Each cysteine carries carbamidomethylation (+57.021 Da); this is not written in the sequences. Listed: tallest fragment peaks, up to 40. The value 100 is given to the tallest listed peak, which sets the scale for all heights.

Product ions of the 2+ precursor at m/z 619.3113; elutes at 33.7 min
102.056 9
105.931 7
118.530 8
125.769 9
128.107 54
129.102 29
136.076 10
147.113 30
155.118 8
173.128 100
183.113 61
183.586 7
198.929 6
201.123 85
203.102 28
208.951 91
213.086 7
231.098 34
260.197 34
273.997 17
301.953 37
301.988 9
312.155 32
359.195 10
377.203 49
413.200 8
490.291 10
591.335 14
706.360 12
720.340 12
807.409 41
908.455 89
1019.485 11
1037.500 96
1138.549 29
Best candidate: VTETTDTITEK
Assignment confidence: confident, 99%
PTMs: none | Molecular formula: C51H88N12O23 | Matched intensity: 72% | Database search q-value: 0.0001 | Precursor neutral mass: 1236.608 Da
Annotation: 173.128 a2; 1037.500 y9; 908.455 y8; 201.123 b2; 183.113 b2-H2O; 377.203 y3; 807.409 y7; 231.098 int TE; 312.155 b3-H2O; 147.113 y1; 129.102 y1-H2O; 1138.549 y10; 203.102 int TT; 591.335 y5; 706.360 y6; 1019.485 y9-H2O; 490.291 y4; 359.195 y3-H2O; 102.056 immonium E; 413.200 b4-H2O; 213.086 int TE-H2O

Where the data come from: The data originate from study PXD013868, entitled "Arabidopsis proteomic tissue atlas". This one is from Arabidopsis thaliana. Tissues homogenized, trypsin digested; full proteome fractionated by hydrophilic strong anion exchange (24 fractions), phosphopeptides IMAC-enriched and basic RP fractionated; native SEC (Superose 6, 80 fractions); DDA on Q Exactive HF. Sample details: strain: Columbia-0; genotype: wild type. Digest: trypsin. MS/MS on Q Exactive HF, fragmentation by HCD.